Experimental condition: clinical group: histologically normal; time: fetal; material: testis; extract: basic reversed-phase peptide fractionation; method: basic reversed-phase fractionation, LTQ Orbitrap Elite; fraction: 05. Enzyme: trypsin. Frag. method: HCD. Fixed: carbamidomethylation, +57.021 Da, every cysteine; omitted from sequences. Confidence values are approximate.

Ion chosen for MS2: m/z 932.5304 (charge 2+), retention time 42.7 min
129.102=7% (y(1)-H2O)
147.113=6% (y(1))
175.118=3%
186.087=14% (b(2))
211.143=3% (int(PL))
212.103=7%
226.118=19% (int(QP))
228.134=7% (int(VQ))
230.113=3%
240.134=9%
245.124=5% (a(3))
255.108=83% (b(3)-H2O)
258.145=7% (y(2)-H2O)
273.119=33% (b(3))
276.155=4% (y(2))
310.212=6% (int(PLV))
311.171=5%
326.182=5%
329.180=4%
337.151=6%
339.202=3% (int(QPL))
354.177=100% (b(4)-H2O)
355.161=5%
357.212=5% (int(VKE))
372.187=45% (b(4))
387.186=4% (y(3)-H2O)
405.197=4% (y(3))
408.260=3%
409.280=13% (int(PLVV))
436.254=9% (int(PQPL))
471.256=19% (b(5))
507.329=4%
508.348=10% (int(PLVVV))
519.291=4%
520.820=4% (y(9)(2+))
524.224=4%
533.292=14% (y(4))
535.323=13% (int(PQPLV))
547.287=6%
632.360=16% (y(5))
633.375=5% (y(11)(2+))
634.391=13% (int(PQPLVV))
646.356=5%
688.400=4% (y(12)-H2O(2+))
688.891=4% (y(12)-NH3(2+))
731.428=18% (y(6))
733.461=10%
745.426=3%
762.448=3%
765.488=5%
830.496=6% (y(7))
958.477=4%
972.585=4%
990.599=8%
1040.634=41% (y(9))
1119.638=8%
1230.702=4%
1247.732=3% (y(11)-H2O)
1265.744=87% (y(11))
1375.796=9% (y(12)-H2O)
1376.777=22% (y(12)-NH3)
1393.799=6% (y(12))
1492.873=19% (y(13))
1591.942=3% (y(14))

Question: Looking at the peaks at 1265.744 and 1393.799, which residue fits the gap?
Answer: Taking the difference yields 128.055, in agreement with glutamine (Q), residue mass 128.059.

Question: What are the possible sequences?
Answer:
1. (carb)-AASVVQPQPLVVVKEEK (0.99)